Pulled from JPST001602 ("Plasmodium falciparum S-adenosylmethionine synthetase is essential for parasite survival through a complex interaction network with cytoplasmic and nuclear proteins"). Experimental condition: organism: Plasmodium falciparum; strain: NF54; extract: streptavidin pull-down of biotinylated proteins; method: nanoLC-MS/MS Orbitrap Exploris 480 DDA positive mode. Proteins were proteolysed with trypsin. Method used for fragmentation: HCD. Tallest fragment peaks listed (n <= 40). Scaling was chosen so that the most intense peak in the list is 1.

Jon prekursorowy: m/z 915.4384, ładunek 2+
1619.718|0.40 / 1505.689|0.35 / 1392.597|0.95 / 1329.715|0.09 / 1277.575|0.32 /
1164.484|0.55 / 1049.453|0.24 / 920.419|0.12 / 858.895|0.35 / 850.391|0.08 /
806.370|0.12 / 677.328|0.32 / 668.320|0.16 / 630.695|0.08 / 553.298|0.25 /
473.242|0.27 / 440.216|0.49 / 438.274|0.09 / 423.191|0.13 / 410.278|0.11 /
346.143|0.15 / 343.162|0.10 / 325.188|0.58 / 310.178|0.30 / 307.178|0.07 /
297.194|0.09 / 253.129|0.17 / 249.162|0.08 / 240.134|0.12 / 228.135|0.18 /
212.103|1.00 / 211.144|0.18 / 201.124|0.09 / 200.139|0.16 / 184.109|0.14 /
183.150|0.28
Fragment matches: a2 = 183.150, int PN-CO = 184.109, int NI-CO = 200.139, b2 = 211.144, int PN = 212.103, int NI = 228.135, a3 = 297.194, b3-H2O = 307.178, y2 = 310.178, b3 = 325.188, int NID = 343.162, a4 = 410.278, b4 = 438.274, int PNID = 440.216, y3 = 473.242, b5 = 553.298, y5 = 677.328, y6 = 806.370, y14-NH3 2+ = 850.391, y14 2+ = 858.895, y7 = 920.419, y8 = 1049.453, y9 = 1164.484, y10 = 1277.575, y11 = 1392.597, y12 = 1505.689, y13 = 1619.718
Top hit: IPNIDIDENEGFYYK
Reliability: very strong, 99%
Modified residues: none; Chemical formula: C84H120N18O28; Theoretical neutral mass: 1828.8519 Da; Intensity explained: 88%; Bonds covered: 12 of 14; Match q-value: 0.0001; Precursor neutral mass: 1828.862 Da; Order not fixed by the main ion series: G11-F12, Y14-K15